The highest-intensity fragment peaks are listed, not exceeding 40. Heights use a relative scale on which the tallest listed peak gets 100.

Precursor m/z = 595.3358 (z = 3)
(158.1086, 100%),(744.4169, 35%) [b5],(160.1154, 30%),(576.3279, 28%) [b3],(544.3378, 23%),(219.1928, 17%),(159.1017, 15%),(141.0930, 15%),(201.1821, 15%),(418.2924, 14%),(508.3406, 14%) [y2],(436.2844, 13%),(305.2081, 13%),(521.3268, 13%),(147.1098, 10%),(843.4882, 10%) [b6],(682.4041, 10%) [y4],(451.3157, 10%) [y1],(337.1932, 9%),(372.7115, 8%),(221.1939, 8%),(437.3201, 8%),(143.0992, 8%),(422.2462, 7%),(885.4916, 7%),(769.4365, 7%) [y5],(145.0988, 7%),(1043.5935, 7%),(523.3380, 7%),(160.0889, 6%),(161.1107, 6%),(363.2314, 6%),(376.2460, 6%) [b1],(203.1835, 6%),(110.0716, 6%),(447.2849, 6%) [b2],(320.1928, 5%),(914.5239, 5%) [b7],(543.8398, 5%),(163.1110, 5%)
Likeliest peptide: (itraq8)-AAEPAVATSSSGK(itraq8) (confidence 0.99)
Modified residues: an iTRAQ 8-plex tag on the N-terminus and an iTRAQ 8-plex tag on K13 | Molecular formula: C62[13C]14H130N20[15N]2O26 | Calculated monoisotopic mass: 1782.9937 Da | Matched intensity: 25% | Organism: Penaeus vannamei

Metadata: The sample material stems from Penaeus vannamei. Recorded for this sample: material: hepatopancreas; treatment: white spot syndrome virus infection; time: 12 h post infection. Proteolysis was carried out with trypsin. The peptides were measured on Q Exactive HF.